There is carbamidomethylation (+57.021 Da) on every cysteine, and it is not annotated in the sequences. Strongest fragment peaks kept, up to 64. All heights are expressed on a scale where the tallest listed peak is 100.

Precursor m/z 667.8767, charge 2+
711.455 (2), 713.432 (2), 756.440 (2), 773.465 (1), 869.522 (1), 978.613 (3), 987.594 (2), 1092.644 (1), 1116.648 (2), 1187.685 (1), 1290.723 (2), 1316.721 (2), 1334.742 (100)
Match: FAETIETVLRR
Confidence: strong, 90%
Could also be: none in contention
PTMs: none
Elemental formula: C59H99N17O18
Calculated mass: 1333.7354 Da
Precursor mass error: +2.6 ppm
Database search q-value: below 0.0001
From protein: Autophagy-related protein 2 homolog B (Atg2b, Q80XK6)
Marked peaks:
y6-NH3 756.44
y6 773.47
y7-NH3 869.52
y8 987.59
y9 1116.65
y10 1187.69
prec 1334.74

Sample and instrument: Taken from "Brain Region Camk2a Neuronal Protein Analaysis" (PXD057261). Sample origin: Mus musculus. Sample details: extract: BONCAT-labelled protein enrichment (DBCO beads). The sample was digested using trypsin. The mass spectrometer used for acquisition was timsTOF Pro.